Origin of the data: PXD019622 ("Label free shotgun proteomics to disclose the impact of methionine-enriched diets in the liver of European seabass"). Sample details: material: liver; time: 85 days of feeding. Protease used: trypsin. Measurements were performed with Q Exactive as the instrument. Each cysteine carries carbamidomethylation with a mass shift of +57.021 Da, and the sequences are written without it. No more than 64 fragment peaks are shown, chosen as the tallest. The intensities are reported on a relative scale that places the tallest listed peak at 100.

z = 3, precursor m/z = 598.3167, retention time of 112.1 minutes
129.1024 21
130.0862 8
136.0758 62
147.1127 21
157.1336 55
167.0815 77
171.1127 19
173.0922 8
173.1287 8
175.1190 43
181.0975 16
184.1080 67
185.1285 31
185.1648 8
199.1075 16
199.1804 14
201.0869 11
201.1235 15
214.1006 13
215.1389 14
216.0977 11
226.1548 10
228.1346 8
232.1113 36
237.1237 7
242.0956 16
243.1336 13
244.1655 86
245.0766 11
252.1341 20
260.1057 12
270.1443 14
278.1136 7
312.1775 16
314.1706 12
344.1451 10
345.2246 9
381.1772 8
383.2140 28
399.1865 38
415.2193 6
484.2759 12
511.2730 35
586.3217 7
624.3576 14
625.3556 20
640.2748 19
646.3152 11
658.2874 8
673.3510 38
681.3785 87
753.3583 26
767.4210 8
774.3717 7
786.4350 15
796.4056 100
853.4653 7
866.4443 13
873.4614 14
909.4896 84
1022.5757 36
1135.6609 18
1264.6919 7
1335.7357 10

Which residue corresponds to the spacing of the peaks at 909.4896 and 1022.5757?
gap=113.0861; residue=leucine or isoleucine (L/I); residue mass=113.0841

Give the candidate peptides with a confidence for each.
  QMPTAELLLDGLQAHR (almost certain)

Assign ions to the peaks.
internal GL: 171.1127
internal TA: 173.0922
y1+: 175.1190
internal PT-H2O: 181.0975
internal PT: 199.1075
internal AE: 201.0869
internal EL-CO: 215.1389
a2+: 232.1113
b2-H2O+: 242.0956
internal EL: 243.1336
internal PTA-H2O: 252.1341
b2+: 260.1057
internal PTA: 270.1443
y2+: 312.1775
internal AEL: 314.1706
y3+: 383.2140
internal PTAE: 399.1865
internal TAEL: 415.2193
y4+: 511.2730
y5+: 624.3576
internal PTAELL: 625.3556
b6-H2O+: 640.2748
b6+: 658.2874
y6+: 681.3785
b7-H2O+: 753.3583
y14++: 767.4210
y7+: 796.4056
b8-H2O+: 866.4443
y8+: 909.4896
y9+: 1022.5757
y10+: 1135.6609
y11+: 1264.6919
y12+: 1335.7357